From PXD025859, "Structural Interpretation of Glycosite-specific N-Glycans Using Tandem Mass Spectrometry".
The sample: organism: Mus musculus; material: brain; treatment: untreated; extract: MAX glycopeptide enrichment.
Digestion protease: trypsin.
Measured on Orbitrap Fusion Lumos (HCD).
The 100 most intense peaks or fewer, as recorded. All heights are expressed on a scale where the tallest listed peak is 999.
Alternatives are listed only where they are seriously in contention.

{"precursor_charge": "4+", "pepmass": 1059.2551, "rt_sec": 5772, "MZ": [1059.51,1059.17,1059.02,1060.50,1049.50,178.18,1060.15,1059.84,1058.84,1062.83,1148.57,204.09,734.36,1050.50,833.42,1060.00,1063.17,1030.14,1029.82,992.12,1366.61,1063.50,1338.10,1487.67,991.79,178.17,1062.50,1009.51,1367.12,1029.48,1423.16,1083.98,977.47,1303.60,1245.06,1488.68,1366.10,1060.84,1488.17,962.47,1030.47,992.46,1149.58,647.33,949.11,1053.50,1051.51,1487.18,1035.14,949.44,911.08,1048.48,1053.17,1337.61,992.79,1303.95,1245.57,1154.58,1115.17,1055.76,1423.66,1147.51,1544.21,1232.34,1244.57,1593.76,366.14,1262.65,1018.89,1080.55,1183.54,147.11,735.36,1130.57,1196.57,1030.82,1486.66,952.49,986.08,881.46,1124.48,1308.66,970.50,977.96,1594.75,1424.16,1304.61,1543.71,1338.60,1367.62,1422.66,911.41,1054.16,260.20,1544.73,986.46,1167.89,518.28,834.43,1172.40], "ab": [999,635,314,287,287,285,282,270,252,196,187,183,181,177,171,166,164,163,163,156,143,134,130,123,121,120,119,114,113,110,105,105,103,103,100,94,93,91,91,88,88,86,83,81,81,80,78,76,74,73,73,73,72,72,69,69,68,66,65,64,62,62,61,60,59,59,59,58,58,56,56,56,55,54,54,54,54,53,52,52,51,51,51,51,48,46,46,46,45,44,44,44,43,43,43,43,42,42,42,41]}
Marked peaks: 147.11: y1 +K; 260.20: y2 +L; 518.28: y4 +EE; 647.33: y5 +E; 734.36: y6 +S; 833.42: y7 +V; 962.47: y8 +E; 1049.50: y9 +S; 1148.57: y10 +V; 1244.57: b23 2+; 1337.61: b24 2+ +W; 1366.10: b25 2+ +G; 1422.66: b26 2+ +I; 1487.18: b27 2+ +E; 1543.71: b28 2+ +L; 1130.57: y10-H2O; 1062.50: b11-NH3; 735.36: y6 iso1; 834.43: y7 iso1; 1050.50: y9 iso1; 1051.51: y9 iso2; 1063.50: b11-NH3 iso1; 1149.58: y10 iso1; 1366.61: b25 2+ iso1; 1367.12: b25 2+ iso2; 1367.62: b25 2+ iso3; 1423.16: b26 2+ iso1; 1423.66: b26 2+ iso2; 1424.16: b26 2+ iso3; 1487.67: b27 2+ iso1; 1488.17: b27 2+ iso2; 1488.68: b27 2+ iso3; 1544.21: b28 2+ iso1; 1544.73: b28 2+ iso2
Possible peptides:
- AAALPTQEAEPQEEAEVVHEDNEWGIELVSEVSEEELK, probable, 90%
PTMs: none
Theoretical neutral mass: 4232.9761 Da
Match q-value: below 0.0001
From protein: Ubiquitin-like modifier-activating enzyme 5 (Uba5, Q8VE47)
Position in protein: 317-354
Residues whose order the peaks leave open: A1-E23
Probably mixed in: ESTFGYVHGVSGPVVTAC(+57.02)DMAGAAMYELVR [z=3] - 881.46: y7; 952.49: y8; 1009.51: y9; 1080.55: y10; 1486.66: y13